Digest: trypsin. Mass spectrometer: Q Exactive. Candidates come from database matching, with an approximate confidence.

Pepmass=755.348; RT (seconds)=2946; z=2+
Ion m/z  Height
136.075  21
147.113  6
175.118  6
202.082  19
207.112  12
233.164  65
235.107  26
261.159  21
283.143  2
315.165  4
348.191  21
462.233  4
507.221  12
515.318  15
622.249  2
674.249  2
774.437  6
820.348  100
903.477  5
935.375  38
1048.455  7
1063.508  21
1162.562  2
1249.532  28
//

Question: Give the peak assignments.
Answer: 147.113 [y1 +K] | 507.221 [y4 +C[+57.0215]AE] | 622.249 [y5 +D] | 820.348 [y7 +PT] | 935.375 [y8 +D] | 1048.455 [y9 +I] | 1249.532 [y11 +SN] | 261.159 [b2 +FI] | 348.191 [b3 +S] | 462.233 [b4 +N] | 233.164 [a2] | 202.082 [int. SN] | 315.165 [int. ISN]

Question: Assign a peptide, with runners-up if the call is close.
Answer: FISNIDPTDC[+57.0215]AEK
Conf.: very high
Close rivals: none close

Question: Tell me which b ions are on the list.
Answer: b2, b3 and b4.

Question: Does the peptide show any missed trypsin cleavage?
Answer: Zero missed sites.